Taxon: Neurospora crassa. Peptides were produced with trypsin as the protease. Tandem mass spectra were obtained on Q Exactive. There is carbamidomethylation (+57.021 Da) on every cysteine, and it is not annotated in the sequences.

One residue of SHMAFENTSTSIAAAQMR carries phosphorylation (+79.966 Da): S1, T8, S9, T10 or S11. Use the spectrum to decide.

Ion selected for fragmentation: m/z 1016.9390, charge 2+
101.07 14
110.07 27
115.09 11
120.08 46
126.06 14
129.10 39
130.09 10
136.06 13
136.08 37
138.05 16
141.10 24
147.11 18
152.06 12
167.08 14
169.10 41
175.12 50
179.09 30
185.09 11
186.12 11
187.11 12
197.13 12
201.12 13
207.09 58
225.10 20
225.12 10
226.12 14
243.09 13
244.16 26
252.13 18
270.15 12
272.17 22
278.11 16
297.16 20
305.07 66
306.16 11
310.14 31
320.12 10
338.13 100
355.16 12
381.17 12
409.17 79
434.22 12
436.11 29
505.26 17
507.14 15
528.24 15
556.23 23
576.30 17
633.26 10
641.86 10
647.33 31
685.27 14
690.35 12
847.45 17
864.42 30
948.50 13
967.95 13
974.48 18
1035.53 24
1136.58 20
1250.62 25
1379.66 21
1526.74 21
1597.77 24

The peptide is S(+79.97)HMAFENTSTSIAAAQMR; the site is S1. Fits S1, not T8: b_2 at 305.07, b_3 at 436.11 and y_12 at 1250.62. Ion(s) b_2 at 305.07, b_3 at 436.11 and y_12 at 1250.62: match for S1, no match for S9. ion(s): b_2 at 305.07, b_3 at 436.11 and y_12 at 1250.62 | fits: S1 | does not fit: T10.

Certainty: 99%
Fragment assignments: 101.07: immonium Q, 110.07: immonium H, 120.08: immonium F, 175.12: y_1, 201.12: internal SI, 207.09: b_2-H3PO4, 305.07: b_2, 306.16: y_2, 338.13: b_3-H3PO4, 409.17: b_4-H3PO4, 434.22: y_3, 436.11: b_3, 505.26: y_4, 507.14: b_4, 556.23: b_5-H3PO4, 576.30: y_5, 647.33: y_6, 685.27: b_6-H3PO4, 847.45: y_8, 948.50: y_9, 967.95: precursor-H3PO4++, 1035.53: y_10, 1136.58: y_11, 1250.62: y_12, 1379.66: y_13, 1526.74: y_14, 1597.77: y_15